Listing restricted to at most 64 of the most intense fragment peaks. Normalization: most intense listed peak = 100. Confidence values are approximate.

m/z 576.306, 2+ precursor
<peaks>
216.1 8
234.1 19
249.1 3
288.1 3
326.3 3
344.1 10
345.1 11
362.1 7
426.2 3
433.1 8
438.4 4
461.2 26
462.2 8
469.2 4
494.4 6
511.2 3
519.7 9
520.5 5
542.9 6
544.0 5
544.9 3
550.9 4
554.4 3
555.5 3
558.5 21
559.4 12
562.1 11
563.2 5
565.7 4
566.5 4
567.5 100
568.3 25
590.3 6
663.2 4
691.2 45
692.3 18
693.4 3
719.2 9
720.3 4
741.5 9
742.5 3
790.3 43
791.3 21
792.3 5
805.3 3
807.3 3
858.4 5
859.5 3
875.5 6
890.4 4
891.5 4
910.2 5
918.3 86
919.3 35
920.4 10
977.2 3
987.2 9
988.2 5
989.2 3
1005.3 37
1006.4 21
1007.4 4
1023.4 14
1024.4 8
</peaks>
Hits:
1) IYREEVQSK, 0.99
Formula: C50H82N14O17
Share of listed intensity explained: 71%
Measured neutral mass: 1150.597 Da
Matched peaks: 234.1 is y2, 249.1 is a2, 344.1 is y3-H2O, 345.1 is y3-NH3, 362.1 is y3, 433.1 is b3, 461.2 is y4, 462.2 is y4+i, 519.7 is y8(2+), 562.1 is b4, 563.2 is b4+i, 567.5 is precursor-H2O(2+), 590.3 is y5, 663.2 is a5, 691.2 is b5, 692.3 is b5+i, 719.2 is y6, 720.3 is y6+i, 790.3 is b6, 791.3 is b6+i, 858.4 is y7-NH3, 859.5 is y7-NH3+i, 875.5 is y7, 918.3 is b7, 919.3 is b7+i, 1005.3 is b8, 1006.4 is b8+i

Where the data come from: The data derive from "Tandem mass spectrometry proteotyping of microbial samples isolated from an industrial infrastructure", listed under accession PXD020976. enzyme=trypsin. Acquired on LTQ Orbitrap. Fragments were measured at unit resolution, so match them within 0.5 m/z.